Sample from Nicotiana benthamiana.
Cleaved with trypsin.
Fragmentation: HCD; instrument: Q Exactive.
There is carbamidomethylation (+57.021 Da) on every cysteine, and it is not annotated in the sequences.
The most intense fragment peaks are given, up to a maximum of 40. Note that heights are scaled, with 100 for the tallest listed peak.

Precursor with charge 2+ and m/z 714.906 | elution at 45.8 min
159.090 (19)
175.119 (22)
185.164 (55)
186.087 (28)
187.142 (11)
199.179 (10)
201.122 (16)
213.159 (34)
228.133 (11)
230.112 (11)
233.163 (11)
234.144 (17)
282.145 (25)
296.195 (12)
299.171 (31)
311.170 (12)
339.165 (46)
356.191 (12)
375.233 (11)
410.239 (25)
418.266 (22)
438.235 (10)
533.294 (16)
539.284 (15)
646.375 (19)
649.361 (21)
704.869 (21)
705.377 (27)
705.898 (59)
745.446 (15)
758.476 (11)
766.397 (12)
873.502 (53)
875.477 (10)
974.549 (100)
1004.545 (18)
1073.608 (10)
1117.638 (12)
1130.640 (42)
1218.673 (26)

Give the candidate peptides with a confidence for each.
#1 QGLGVTGAVLDALSK (99%)

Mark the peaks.
234.144: y2
418.266: y4
533.294: y5
646.375: y6
745.446: y7
873.502: y9
974.549: y10
1130.640: y12
186.087: b2
299.171: b3
356.191: b4
282.145: b3-NH3
339.165: b4-NH3
438.235: b5-NH3
539.284: b6-NH3
705.898: prec-H2O++
185.164: int(VL-CO)
201.122: int(VT)
213.159: int(VL)
228.133: int(GLG)
230.112: int(TGA)

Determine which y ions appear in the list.
y2, y4, y5, y6, y7, y9, y10 and y12.

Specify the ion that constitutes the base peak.
m/z 974.549 is y10: the last 10 residues (TGAVLDALSK), charge 1+.

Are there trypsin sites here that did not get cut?
None.

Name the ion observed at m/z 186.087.
The peak at m/z 186.087 is b2: the first 2 residues (QG), charge 1+.